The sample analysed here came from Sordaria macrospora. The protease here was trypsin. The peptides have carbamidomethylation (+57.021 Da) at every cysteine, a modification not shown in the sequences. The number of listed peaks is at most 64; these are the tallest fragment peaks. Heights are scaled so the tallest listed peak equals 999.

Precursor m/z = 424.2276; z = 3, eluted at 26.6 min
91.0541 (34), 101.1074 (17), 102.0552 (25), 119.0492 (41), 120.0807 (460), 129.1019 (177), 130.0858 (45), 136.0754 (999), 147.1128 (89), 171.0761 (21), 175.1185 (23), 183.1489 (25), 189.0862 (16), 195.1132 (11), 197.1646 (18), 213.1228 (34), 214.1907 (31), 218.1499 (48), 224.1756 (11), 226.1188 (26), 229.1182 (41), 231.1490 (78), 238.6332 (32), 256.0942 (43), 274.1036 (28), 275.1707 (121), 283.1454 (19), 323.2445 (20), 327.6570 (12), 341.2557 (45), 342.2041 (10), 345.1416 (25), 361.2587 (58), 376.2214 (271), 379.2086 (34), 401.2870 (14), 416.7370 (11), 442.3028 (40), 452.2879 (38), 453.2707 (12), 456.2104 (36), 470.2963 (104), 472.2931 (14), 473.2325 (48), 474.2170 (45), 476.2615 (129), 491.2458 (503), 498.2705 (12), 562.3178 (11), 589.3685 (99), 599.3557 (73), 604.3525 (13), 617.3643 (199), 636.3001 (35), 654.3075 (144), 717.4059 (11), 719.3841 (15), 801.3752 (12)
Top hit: KIVEFYN(+0.98)TGAK
Match probability: 99%
Not ruled out: n/a
Modifications: deamidation on N7; Monoisotopic mass: 1269.6605 Da; Explained intensity: 84%; Bond coverage: 8 of 10; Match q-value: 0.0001; Protein: RRM domain-containing protein (SMACR_00702, A0A8S8ZWS9); Observed mass: 1269.661 Da; Order taken from the database: K1-V3
Assigned peaks:
147.1128: y1
218.1499: y2
275.1707: y3
376.2214: y4
491.2458: y5
654.3075: y6
327.6570: y6++
801.3752: y7
341.2557: b3
470.2963: b4
617.3643: b5
129.1019: y1-H2O
130.0858: y1-NH3
473.2325: y5-H2O
474.2170: y5-NH3
636.3001: y6-H2O
224.1756: b2-H2O
323.2445: b3-H2O
452.2879: b4-H2O
453.2707: b4-NH3
599.3557: b5-H2O
101.1074: a1
214.1907: a2
442.3028: a4
589.3685: a5
229.1182: int(VE)
256.0942: int(N(+0.98)TG-H2O)
274.1036: int(N(+0.98)TG)
342.2041: int(IVE)
345.1416: int(N(+0.98)TGA)
102.0552: immonium E
120.0807: immonium F
136.0754: immonium Y